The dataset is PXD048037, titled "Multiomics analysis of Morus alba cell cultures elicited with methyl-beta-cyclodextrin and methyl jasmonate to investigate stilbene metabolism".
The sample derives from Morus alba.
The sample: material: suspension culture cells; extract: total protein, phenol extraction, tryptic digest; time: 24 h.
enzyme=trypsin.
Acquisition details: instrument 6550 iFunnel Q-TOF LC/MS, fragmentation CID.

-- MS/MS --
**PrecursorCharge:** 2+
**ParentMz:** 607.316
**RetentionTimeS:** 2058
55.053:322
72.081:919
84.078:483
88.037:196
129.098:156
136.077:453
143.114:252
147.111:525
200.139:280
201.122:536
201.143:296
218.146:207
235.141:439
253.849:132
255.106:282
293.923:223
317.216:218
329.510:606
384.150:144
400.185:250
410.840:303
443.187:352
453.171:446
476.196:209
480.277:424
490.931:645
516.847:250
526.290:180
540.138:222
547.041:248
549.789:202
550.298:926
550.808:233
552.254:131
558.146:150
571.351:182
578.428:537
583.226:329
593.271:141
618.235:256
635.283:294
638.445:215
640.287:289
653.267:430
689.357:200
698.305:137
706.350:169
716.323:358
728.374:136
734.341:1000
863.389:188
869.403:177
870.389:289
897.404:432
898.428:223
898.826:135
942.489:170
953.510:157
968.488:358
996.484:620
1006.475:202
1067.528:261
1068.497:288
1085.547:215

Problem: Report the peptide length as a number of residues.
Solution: Its length is 10 residues.

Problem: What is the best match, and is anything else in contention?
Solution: DRESFVYVAK (99%)

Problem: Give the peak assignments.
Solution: 72.081 Imm-V, 88.037 a1, 136.077 Imm-Y, 147.111 y1, 200.139 y2-H2O, 201.122 y2-NH3, 218.146 y2, 255.106 b2-NH3, 317.216 y3, 384.150 b3-NH3, 480.277 y4, 549.789 y9^2, 635.283 b5, 706.350 a6, 716.323 b6-H2O, 734.341 b6, 897.404 b7, 942.489 y8, 996.484 b8, 1067.528 b9

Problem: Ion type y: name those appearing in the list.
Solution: y1, y2, y3, y4, y8 and y9.